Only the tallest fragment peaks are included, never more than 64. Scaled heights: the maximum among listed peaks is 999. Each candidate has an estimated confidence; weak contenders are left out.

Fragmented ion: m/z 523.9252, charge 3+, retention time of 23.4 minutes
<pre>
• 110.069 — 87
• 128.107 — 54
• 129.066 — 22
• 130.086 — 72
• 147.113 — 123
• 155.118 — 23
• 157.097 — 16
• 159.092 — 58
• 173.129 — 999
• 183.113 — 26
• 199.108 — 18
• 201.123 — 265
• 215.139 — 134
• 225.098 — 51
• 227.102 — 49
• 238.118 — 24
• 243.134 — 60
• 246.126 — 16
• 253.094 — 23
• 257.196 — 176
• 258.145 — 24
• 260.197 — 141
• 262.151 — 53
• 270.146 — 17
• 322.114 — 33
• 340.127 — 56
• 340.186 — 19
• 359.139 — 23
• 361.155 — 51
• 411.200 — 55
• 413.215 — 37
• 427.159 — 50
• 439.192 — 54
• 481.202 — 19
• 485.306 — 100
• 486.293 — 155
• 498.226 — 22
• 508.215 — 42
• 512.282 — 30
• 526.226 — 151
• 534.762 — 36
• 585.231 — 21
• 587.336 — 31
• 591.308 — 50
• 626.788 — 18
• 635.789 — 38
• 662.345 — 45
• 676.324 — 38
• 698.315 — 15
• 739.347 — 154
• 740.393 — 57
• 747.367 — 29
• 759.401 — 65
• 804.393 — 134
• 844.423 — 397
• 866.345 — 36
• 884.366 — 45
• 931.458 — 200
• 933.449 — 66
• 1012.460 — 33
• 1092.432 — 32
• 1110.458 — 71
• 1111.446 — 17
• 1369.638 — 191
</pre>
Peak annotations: 130.086 is y1-NH3; 147.113 is y1; 173.129 is a2; 183.113 is b2-H2O; 199.108 is int. TP; 201.123 is b2; 215.139 is int. EL-CO; 225.098 is int. HS; 227.102 is int. PE; 243.134 is int. EL; 253.094 is int. DH; 260.197 is y2; 322.114 is int. SDH-H2O; 340.127 is int. SDH; 340.186 is int. PEL; 359.139 is int. PC(+57.02)T; 427.159 is int. SDHS; 439.192 is int. VSDH; 486.293 is y4; 534.762 is y9++; 585.231 is int. PC(+57.02)TPE; 587.336 is y5; 626.788 is y11-H2O++; 635.789 is y11++; 676.324 is y12-H2O++; 698.315 is int. PC(+57.02)TPEL; 747.367 is y6; 844.423 is y7; 931.458 is y8; 1369.638 is y12
Proposed peptide: TVVSDHSPC(+57.02)TPELK
Assignment confidence: confident, 99%
Mods: carbamidomethylation on C9
Molecular formula: C66H108N18O24S
Mass error: +2.1 ppm
Explained intensity: 64%
Bond coverage: 10 of 13
From protein: Amidohydrolase-related domain-containing protein (SMACR_08732, A0A8S9A374)
Protein's organism: Sordaria macrospora
Observed mass: 1568.754 Da

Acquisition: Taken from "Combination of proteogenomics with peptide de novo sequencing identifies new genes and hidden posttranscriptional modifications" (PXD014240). Organism: Sordaria macrospora. Sample conditions: strain: R19027 (wild type); genotype: wild type; genome: PRJNA391581; material: mycelium; time: 7 days; medium: BMM liquid medium; method: trypsin digestion, pH 8. Proteins were subjected to digestion with trypsin.